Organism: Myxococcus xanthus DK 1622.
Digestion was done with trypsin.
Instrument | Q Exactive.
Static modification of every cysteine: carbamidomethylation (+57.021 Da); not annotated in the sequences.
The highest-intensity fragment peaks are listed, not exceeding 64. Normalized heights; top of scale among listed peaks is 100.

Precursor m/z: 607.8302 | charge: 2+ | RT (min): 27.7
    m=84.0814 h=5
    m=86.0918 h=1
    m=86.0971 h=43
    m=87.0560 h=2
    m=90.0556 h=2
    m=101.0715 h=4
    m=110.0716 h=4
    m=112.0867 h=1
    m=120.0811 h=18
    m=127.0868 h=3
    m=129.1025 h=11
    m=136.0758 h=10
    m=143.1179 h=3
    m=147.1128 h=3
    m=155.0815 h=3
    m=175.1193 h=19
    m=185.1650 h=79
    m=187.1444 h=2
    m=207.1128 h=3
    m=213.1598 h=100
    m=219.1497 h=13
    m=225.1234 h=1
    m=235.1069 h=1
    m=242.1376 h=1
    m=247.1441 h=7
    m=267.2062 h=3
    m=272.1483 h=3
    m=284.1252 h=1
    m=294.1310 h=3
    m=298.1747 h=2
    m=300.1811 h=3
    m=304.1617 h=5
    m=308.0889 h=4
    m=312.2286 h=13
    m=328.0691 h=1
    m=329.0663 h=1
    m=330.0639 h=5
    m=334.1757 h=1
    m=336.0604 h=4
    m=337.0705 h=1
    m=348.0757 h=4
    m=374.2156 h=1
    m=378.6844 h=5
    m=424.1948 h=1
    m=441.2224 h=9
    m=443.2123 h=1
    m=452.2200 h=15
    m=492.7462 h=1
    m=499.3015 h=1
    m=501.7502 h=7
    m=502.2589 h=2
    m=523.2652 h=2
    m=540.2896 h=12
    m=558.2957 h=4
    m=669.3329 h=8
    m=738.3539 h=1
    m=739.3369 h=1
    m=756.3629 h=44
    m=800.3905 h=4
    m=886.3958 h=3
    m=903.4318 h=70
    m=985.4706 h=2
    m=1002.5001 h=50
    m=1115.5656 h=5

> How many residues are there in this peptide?
Residue count: 10.

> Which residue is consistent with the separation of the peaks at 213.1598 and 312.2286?
The match is valine (V): gap 99.0688, residue mass 99.0684.

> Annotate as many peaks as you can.
86.0971: Imm-L/I, 110.0716: Imm-H, 112.0867: Imm-R-NH3, 120.0811: Imm-F, 175.1193: y1, 185.1650: a2, 207.1128: internal-FS-CO, 213.1598: b2, 219.1497: internal-VF-CO, 235.1069: internal-FS, 247.1441: internal-VF, 304.1617: y2, 312.2286: b3, 334.1757: internal-VFS, 378.6844: y6^2+, 424.1948: y3-NH3, 441.2224: y3, 443.2123: y7-H2O^2+, 452.2200: y7^2+, 492.7462: y8-H2O^2+, 501.7502: y8^2+, 523.2652: y4-NH3, 540.2896: y4, 558.2957: y9^2+, 669.3329: y5, 738.3539: y6-H2O, 739.3369: y6-NH3, 756.3629: y6, 903.4318: y7, 985.4706: y8-NH3, 1002.5001: y8

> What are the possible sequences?
- VLVFSEVHER: 0.99

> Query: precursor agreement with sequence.
The error is +0.3 ppm, given a calculated m/z of 607.8300.